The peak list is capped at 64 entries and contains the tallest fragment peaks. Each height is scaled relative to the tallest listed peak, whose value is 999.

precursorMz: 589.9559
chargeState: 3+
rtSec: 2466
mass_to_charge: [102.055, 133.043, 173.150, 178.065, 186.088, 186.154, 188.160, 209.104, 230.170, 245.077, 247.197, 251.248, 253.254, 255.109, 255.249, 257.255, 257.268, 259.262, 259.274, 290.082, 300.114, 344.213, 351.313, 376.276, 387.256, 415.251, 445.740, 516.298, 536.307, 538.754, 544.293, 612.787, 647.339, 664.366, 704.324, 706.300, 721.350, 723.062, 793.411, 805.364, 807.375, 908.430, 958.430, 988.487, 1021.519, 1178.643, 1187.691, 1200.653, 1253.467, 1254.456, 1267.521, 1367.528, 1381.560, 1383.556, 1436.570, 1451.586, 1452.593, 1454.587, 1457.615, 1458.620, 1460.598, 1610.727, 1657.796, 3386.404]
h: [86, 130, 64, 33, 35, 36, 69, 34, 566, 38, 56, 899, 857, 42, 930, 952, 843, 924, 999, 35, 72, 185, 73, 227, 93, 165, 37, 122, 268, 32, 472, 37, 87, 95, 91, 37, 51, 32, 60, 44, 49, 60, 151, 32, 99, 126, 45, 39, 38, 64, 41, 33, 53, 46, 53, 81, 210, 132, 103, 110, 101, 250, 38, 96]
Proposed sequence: [TMT6plex]-NAEC[Carbamidomethyl]RDEQC[Carbamidomethyl]K[TMT6plex] (99%)
Mods: a TMT 6/10/11-plex tag on the N-terminus, carbamidomethylation on C4, carbamidomethylation on C9 and a TMT 6/10/11-plex tag on K10 | Calculated mass: 1766.8445 Da | Mass error: +0.7 ppm | Cleavages seen: 9 of 9 | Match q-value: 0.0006 | Neutral mass: 1766.846 Da | Order not fixed by the main ion series: none
Interpreted peaks: [(102.055, "imm E"), (133.043, "imm C(cam)"), (230.170, "cleaved tag"), (344.213, "b1"), (376.276, "y1"), (387.256, "a2"), (415.251, "b2"), (516.298, "a3"), (536.307, "y2"), (544.293, "b3"), (612.787, "y7²⁺"), (647.339, "y3-NH3"), (664.366, "y3"), (704.324, "b4"), (793.411, "y4"), (908.430, "y5"), (958.430, "b6-NH3")]

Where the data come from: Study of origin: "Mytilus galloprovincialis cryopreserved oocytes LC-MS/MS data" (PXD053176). The sample originates from Mytilus galloprovincialis. Recorded for this sample: material: oocytes; multiplexed conditions: seawater control, DMSO 1.5 M, ethylene glycol 1.5 M, each cryoprotectant with flash freezing or monitored slow freezing; fraction: 2. Protein cleavage by trypsin. The experiment used LTQ Orbitrap Elite as its mass spectrometer.